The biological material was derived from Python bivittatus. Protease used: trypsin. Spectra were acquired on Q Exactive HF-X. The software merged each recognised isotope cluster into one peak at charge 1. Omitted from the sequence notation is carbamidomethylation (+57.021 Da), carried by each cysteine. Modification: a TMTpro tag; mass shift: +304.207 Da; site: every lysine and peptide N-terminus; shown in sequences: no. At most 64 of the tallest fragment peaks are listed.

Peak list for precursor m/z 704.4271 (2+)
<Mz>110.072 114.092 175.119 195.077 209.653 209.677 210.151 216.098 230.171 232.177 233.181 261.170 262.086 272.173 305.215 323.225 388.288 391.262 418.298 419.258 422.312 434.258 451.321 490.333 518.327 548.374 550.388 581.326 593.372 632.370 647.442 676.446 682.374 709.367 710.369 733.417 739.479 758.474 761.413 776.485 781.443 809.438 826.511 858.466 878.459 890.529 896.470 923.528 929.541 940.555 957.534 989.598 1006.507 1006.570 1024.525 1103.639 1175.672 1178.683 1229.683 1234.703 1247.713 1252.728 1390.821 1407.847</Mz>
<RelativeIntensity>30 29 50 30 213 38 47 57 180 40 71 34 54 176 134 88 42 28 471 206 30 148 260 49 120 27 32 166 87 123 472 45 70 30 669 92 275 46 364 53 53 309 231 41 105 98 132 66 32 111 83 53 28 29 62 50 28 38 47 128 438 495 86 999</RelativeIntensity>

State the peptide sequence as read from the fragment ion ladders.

The neutral mass is 1406.840 Da for the 2+ precursor at m/z 704.4271.

From a start of water plus a proton (19.018), the y ions read from the C-terminal end:
y1 451.321: +432.303 = K(+304.21)
y2 550.388: +99.067 = V
y3 647.442: +97.054 = P
y4 776.485: +129.043 = E
y5 890.529: +114.044 = N
y6 989.598: +99.069 = V
Interval from the last y ion to the full peptide (MH+): 418.25 = N with the terminal +304.21

b ladder (N-terminus first), start = proton (1.007):
b1 419.258: +418.251 = N with the terminal +304.21
b2 518.327: +99.069 = V
b3 632.370: +114.043 = N
b4 761.413: +129.043 = E
b5 858.466: +97.053 = P
b6 957.534: +99.068 = V
MH+ minus water minus the last b ion: 432.30 = K(+304.21)

The matched sequence, NVNEPVK, has a theoretical mass of 1406.838 Da.

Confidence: 99%
Interpreted peaks: 451.321 -> y(1), 550.388 -> y(2), 647.442 -> y(3), 776.485 -> y(4), 890.529 -> y(5), 989.598 -> y(6), 419.258 -> b(1), 518.327 -> b(2), 632.370 -> b(3), 761.413 -> b(4), 858.466 -> b(5), 957.534 -> b(6), 758.474 -> y(4)-H2O, 391.262 -> a(1), 490.333 -> a(2), 733.417 -> a(4), 929.541 -> a(6), 1407.847 -> p, 305.215 -> cleaved tag